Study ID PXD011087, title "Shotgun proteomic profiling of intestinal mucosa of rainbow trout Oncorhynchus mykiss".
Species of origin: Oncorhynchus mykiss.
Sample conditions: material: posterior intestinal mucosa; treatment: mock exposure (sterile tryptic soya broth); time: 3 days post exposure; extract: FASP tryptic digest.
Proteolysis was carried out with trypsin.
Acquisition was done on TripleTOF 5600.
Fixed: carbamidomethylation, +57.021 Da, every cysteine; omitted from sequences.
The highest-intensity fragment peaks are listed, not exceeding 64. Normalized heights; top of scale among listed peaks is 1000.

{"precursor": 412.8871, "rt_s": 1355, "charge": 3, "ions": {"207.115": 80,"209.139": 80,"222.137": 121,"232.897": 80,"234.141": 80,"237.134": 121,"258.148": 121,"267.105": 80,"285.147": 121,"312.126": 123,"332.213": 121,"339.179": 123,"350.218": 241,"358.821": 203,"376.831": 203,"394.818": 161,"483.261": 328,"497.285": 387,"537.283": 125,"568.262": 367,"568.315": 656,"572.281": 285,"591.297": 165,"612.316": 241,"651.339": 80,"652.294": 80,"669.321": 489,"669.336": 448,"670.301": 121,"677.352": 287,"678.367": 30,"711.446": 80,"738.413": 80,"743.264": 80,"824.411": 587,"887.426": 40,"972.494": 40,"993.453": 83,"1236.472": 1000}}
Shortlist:
1. HVIFAPSSHNK (99%)
PTMs: none | Formula: C56H85N17O15 | Mass error: -1.3 ppm | Explained intensity: 32% | Bonds covered: 5 of 10
Peak assignments: 572.281 = y5; 669.336 = y6; 887.426 = y8; 237.134 = b2; 350.218 = b3; 497.285 = b4; 568.315 = b5; 652.294 = y6-NH3; 332.213 = b3-H2O; 209.139 = a2; 312.126 = internal SSH